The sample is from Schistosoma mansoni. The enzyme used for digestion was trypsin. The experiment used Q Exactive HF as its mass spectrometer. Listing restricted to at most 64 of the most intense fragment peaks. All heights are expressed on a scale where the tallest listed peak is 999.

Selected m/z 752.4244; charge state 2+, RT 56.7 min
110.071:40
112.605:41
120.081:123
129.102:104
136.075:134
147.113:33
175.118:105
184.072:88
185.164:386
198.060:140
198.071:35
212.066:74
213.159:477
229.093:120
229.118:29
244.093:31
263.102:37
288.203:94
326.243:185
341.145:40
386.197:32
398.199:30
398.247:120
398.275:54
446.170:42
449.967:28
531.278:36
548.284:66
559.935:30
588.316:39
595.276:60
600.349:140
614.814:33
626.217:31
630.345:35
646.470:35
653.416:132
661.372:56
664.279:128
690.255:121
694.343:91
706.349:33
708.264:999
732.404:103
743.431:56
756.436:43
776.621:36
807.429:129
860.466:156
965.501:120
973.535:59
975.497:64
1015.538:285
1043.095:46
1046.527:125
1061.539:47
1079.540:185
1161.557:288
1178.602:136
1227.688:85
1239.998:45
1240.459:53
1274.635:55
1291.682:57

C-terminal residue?
K = lysine.

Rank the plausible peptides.
#1 VILVNSALVM[+15.9949]EATK: 0.99

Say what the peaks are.
129.102 y1-H2O; 147.113 y1; 185.164 a2; 213.159 b2; 326.243 b3; 531.278 y5-CH4SO; 595.276 y5; 630.345 y6-CH4SO; 694.343 y6; 743.431 y7-CH4SO; 807.429 y7; 965.501 y9; 1015.538 y10-CH4SO; 1061.539 y10-H2O; 1079.540 y10; 1178.602 y11; 1227.688 y12-CH4SO; 1291.682 y12
Apparently also in the isolation window: NNLDADQAIMELR, charge 2, m/z 751.86; its peaks: 175.118 y1; 229.093 b2; 288.203 y2; 548.284 y4; 661.372 y5; 732.404 y6; 860.466 y7; 975.497 y8; 1046.527 y9; 1161.557 y10; 1274.635 y11